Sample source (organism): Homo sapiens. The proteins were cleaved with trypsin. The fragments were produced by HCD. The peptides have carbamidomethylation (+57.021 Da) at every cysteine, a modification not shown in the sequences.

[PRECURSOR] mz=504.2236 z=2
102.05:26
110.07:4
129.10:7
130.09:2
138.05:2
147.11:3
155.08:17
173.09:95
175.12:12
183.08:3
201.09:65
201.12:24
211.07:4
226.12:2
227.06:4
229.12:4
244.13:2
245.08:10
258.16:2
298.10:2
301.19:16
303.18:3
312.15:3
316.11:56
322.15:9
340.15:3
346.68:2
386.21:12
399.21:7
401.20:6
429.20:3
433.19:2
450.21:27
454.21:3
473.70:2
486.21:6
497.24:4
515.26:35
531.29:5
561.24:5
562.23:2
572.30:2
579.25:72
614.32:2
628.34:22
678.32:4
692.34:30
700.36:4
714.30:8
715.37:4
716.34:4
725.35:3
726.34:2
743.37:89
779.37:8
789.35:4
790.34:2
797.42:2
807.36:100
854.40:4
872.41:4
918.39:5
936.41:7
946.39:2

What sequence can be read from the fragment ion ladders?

Precursor: m/z 504.2236; charge: 2+; neutral mass: 1006.433 Da.

y series from the C-terminal end, starting value H2O + H+ (19.018):
y1 175.12: +156.10 = R
y2 322.15: +147.03 = M(+15.99)
y3 450.21: +128.06 = Q
y4 579.25: +129.04 = E
y5 692.34: +113.09 = L/I
y6 807.36: +115.02 = D
y7 936.41: +129.05 = E
End of the y ladder to MH+: 71.03 = A

b ions in order from the N-terminus, measured from a proton (1.007):
b2 201.09: +200.08 = possibly A + E (order not shown)
b3 316.11: +115.02 = D
b4 429.20: +113.09 = L/I

Peptide matched to the spectrum: AEDIEQM[+15.9949]R, computed mass 1006.439 Da. Caveat: nothing in these steps tells L from I.

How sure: very likely, 90%
Fragment annotation:
ion	m/z
y_6	807.36
a_2	173.09
y_6-CH4SO	743.37
y_4	579.25
b_2	201.09
b_3	316.11
y_4-CH4SO	515.26
y_5	692.34
y_3	450.21
immonium E	102.05
DI-CO internal	201.12
y_5-CH4SO	628.34
y_1	175.12
y_3-CH4SO	386.21
ED internal	245.08
y_2	322.15
y_7	936.41
a_4	401.20
y_4-H2O	561.24
y_7-H2O	918.39
y_7-CH4SO	872.41
ED-H2O internal	227.06
DI internal	229.12
y_6-H2O	789.35
b_2-H2O	183.08
b_4	429.20
y_4-NH3	562.23
y_3-NH3	433.19
b_3-H2O	298.10
y_5(2+)	346.68
y_2-CH4SO	258.16
y_6-NH3	790.34